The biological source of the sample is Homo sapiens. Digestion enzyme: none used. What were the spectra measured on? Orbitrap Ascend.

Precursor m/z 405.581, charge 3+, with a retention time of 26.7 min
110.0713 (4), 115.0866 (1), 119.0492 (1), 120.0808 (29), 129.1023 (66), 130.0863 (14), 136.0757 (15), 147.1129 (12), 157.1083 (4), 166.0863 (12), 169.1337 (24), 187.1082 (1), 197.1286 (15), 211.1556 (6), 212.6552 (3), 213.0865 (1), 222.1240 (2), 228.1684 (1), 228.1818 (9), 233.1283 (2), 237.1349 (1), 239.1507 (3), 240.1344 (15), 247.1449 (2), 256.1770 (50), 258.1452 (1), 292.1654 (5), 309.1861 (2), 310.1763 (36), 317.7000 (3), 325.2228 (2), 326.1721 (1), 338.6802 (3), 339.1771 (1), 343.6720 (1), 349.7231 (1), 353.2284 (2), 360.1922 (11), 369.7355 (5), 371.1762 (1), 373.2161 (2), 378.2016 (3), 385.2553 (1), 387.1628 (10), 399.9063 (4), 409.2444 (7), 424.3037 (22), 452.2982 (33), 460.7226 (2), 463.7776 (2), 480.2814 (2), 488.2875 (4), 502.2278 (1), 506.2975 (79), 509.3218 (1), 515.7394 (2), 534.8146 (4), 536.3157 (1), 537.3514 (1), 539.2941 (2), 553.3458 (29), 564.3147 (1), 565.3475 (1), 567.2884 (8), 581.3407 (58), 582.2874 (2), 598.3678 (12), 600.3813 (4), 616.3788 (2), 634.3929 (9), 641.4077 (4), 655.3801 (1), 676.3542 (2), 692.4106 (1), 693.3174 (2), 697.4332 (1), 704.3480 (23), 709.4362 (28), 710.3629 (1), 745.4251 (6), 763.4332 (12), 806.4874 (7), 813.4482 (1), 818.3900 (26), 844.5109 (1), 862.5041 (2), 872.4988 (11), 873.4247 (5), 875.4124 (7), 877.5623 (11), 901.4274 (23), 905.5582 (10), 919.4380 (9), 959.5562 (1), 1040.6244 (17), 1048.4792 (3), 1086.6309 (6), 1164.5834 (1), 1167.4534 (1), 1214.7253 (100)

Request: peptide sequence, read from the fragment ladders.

The precursor ion (m/z 405.581, charge 3+) has a neutral mass of 1213.721 Da.

y ions read from the C-terminal end; the starting point is water plus a proton (19.018):
y1 147.1129: +128.0951 = K
y2 310.1763: +163.0634 = Y
y3 409.2444: +99.0681 = V
y4 506.2975: +97.0531 = P
y5 634.3929: +128.0954 = K
y6 763.4332: +129.0403 = E
y7 862.5041: +99.0709 = V
y8 959.5562: +97.0521 = P
Gap from the last y ion to MH+: 255.17 = tentatively R + V, order unknown

The b series is read from the N-terminus and starts from a proton (1.007):
b2 256.1770: +255.1697 = tentatively R + V, order unknown
b3 353.2284: +97.0514 = P
b4 452.2982: +99.0698 = V
b5 581.3407: +129.0425 = E
b6 709.4362: +128.0955 = K
b7 806.4874: +97.0512 = P
b8 905.5582: +99.0708 = V
Between the last b ion and the whole peptide (MH+ - H2O): 291.16 = tentatively K + Y, order unknown

The steps fix [255.1697]PVEKPVYK, where a mass stands for residues that they leave open.

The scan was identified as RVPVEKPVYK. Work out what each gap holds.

255.1697 = RV (calculated 255.170)
Whole peptide: calculated 1213.718 Da, measured 1213.721.

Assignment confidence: 99%
Interpreted peaks:
147.1129 → y1 +K
310.1763 → y2 +Y
409.2444 → y3 +V
506.2975 → y4 +P
634.3929 → y5 +K
317.7000 → y5++
763.4332 → y6 +E
862.5041 → y7 +V
959.5562 → y8 +P
480.2814 → y8++
256.1770 → b2 +RV
353.2284 → b3 +P
452.2982 → b4 +V
581.3407 → b5 +E
709.4362 → b6 +K
806.4874 → b7 +P
905.5582 → b8 +V
534.8146 → b9++ +Y
129.1023 → y1-H2O
130.0863 → y1-NH3
292.1654 → y2-H2O
488.2875 → y4-H2O
309.1861 → y5-NH3++
745.4251 → y6-H2O
373.2161 → y6-H2O++
239.1507 → b2-NH3
120.0808 → b2-NH3++
564.3147 → b5-NH3
692.4106 → b6-NH3
228.1818 → a2
424.3037 → a4
553.3458 → a5
877.5623 → a8
399.9063 → precursor-NH3+++
1214.7253 → precursor
169.1337 → internal VP-CO
197.1286 → internal VP
240.1344 → internal EK-H2O
258.1452 → internal EK
325.2228 → internal KPV
326.1721 → internal PVE
360.1922 → internal PVY
136.0757 → imm. Y